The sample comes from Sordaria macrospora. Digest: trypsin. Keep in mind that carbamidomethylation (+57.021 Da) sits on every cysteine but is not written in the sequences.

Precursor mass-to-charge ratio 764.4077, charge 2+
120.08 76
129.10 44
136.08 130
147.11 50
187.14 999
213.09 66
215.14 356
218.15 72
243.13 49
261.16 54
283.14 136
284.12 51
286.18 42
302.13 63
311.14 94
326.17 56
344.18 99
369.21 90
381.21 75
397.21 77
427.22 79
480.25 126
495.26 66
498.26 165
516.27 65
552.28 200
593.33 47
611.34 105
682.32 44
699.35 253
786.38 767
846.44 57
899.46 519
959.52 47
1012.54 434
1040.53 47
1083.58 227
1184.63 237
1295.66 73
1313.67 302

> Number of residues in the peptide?
Number of residues: 14.

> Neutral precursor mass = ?
Evaluating 2 × (m/z − 1.00728) gives 1526.801 Da.

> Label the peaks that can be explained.
120.08 = imm(F), 129.10 = y(1)-H2O, 136.08 = imm(Y), 147.11 = y(1), 187.14 = a(2), 215.14 = b(2), 218.15 = y(2), 243.13 = IE internal, 286.18 = TAL internal, 302.13 = ETA internal, 326.17 = b(3)-H2O, 344.18 = b(3), 427.22 = b(4)-H2O, 495.26 = y(4), 498.26 = b(5)-H2O, 516.27 = b(5), 552.28 = y(5), 611.34 = b(6)-H2O, 682.32 = y(6)-NH3, 699.35 = y(6), 786.38 = y(7), 899.46 = y(8), 1012.54 = y(9), 1083.58 = y(10), 1184.63 = y(11), 1295.66 = y(12)-H2O, 1313.67 = y(12)

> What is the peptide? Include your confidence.
TIETALLSFGNYAK
Confidence: 0.99

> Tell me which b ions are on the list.
b2, b3 and b5.